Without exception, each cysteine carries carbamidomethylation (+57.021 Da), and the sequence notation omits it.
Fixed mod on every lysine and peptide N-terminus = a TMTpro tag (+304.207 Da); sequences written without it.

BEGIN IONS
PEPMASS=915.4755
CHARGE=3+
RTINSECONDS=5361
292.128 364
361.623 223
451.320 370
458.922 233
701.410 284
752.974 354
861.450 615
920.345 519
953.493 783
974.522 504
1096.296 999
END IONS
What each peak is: 451.320 y1 +K | 701.410 y3 +SY | 861.450 y4 +C | 974.522 y5 +L | 953.493 b5 | 292.128 internal-YQ
Assignment: YNLEELYQAVENLCSYK (90%)
Molecular formula: C111[13C]14H192N24[15N]4O38S | Neutral mass: 2743.405 Da | Order not shown by the fragments: Y1-E5, L6-N12, S15-Y16

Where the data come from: This one is from Homo sapiens. Sample conditions: run type: fraction series; extract: whole proteome (no phospho-enrichment); tmt channels: vehicle (DMSO) or ALK inhibitor (AL1), monoculture or coculture with fibroblasts, 4 replicates each; fraction: 22. The digest was prepared with trypsin. Mass spectrometer: Q Exactive.